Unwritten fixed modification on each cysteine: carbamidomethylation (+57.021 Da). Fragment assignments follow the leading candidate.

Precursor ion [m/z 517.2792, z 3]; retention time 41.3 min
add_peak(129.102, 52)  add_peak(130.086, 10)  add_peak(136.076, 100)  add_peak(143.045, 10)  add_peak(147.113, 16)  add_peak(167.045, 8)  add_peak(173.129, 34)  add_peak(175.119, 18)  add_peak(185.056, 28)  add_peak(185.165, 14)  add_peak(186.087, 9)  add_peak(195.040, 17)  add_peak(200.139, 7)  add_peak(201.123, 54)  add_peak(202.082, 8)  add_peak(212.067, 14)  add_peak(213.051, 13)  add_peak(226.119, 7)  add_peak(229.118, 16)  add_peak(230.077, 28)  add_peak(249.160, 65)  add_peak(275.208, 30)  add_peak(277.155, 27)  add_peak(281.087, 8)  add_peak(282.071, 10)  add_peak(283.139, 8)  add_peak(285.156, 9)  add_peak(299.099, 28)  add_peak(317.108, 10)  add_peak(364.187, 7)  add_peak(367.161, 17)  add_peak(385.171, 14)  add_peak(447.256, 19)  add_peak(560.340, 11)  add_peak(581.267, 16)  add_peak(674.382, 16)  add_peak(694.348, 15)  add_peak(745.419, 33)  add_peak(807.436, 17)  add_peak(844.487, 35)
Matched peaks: y1-H2O = 129.102; y1-NH3 = 130.086; imm. Y = 136.076; y1 = 147.113; a2 = 202.082; b2-H2O = 212.067; b2-NH3 = 213.051; b2 = 230.077; y2 = 275.208; internal-NLG = 285.156; b3-H2O = 299.099; b3 = 317.108; internal-SIY = 364.187; y4 = 447.256; y5 = 560.340; y6 = 674.382; y7 = 745.419
Peptide: DNSIYVLANLGDKK, probability 98%
Modifications: none; Theoretical neutral mass: 1548.8148 Da; Source protein: Pantetheine hydrolase VNN2 (VNN2, O95498); Observed mass: 1548.816 Da; Order not fixed by the main ion series: D1-N2, I4-L7, G11-D12

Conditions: Sample source (organism): Homo sapiens. The sample: strain: human umbilical vein endothelial cells (HUVEC); material: cell culture supernatant; extract: secreted proteins; treatment: untreated control; method: data-dependent LC-MS/MS, Q Exactive, label-free. The proteins had been digested by trypsin. Fragmentation technique: HCD.